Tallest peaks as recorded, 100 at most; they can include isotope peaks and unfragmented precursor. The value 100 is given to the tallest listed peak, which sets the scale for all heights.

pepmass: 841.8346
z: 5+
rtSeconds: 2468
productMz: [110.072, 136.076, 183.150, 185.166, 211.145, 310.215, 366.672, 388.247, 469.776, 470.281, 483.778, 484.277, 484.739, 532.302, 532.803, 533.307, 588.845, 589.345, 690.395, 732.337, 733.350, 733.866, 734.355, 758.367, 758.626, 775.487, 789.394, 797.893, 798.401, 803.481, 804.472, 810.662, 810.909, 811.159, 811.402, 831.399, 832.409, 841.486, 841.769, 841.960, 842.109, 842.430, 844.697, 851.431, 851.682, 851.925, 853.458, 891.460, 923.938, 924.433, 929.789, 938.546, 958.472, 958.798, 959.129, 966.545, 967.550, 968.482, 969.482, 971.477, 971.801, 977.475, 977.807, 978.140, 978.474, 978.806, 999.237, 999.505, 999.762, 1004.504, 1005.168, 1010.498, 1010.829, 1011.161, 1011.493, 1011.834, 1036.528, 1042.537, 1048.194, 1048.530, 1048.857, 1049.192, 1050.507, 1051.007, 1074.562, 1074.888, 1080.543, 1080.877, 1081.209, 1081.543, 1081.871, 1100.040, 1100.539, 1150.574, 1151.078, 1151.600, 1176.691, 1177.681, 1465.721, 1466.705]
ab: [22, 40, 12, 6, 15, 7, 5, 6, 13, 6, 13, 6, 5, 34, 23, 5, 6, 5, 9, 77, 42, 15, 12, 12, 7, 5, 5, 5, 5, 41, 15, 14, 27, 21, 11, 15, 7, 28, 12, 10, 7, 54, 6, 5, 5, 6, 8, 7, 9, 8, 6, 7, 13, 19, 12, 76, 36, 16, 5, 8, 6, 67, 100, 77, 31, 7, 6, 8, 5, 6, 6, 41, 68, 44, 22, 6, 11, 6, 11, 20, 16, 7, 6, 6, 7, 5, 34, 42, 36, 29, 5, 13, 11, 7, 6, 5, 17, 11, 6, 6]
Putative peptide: IVGRYTIYPLVGSDFSHLQVLHDEPWTLHVPEEMAR (almost certain, 99%)
Modifications: none
Calculated monoisotopic mass: 4204.1204 Da
Share of listed intensity explained: 71%
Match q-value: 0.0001
Protein match: Galactose-1-phosphate uridylyltransferase (SAMN02745219_00899, A0A1M6DGM1)
Residues: 300-335
Precursor neutral mass: 4204.137 Da
Order taken from the database: I1-T6, S13-H17, L18-L21, H22-D23, P25-L28, P31-R36
Labelled peaks: 110.072 is Imm-H | 136.076 is Imm-Y | 183.150 is internal PL-28 | 185.166 is a2 | 211.145 is internal PL | 310.215 is internal PLV | 366.672 is y6^2 | 483.778 is b8^2 | 484.277 is b8^2 isotope | 484.739 is y8^2 | 532.302 is b9^2 | 532.803 is b9^2 isotope | 533.307 is b9^2 2nd isotope | 588.845 is b10^2 | 589.345 is b10^2 isotope | 690.395 is b6 | 732.337 is y6 | 775.487 is a7 | 797.893 is y13^2 | 798.401 is y13^2 isotope | 803.481 is b7 | 831.399 is y7 | 832.409 is y7 isotope | 923.938 is y15^2 | 924.433 is y15^2 isotope | 938.546 is a8 | 958.472 is y24^3 | 958.798 is y24^3 isotope | 959.129 is y24^3 2nd isotope | 966.545 is b8 | 967.550 is b8 isotope | 968.482 is y8 | 969.482 is y8 isotope | 971.477 is y16-18^2 | 977.475 is y25^3 | 977.807 is y25^3 isotope | 978.140 is y25^3 2nd isotope | 978.474 is y25^3 3rd isotope | 1010.498 is y26^3 | 1010.829 is y26^3 isotope | 1011.161 is y26^3 2nd isotope | 1011.493 is y26^3 3rd isotope | 1048.194 is y27^3 | 1048.530 is y27^3 isotope | 1048.857 is y27^3 2nd isotope | 1049.192 is y27^3 3rd isotope | 1080.543 is y28^3 | 1080.877 is y28^3 isotope | 1081.209 is y28^3 2nd isotope | 1081.543 is y28^3 3rd isotope | 1150.574 is y19^2 | 1151.078 is y19^2 isotope | 1176.691 is b10 | 1465.721 is y12

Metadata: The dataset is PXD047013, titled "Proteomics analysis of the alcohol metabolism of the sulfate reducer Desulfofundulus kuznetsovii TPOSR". Sample: Desulfofundulus sp. TPOSR. Sample details: strain: TPOSR (DSM 110707); genome: GCF_011393055.1; material: cells; treatment: lactate (20 mM) as electron donor; time: mid-exponential phase. Peptides were produced with trypsin as the protease. Instrument: Orbitrap Exploris 480; fragmentation: HCD.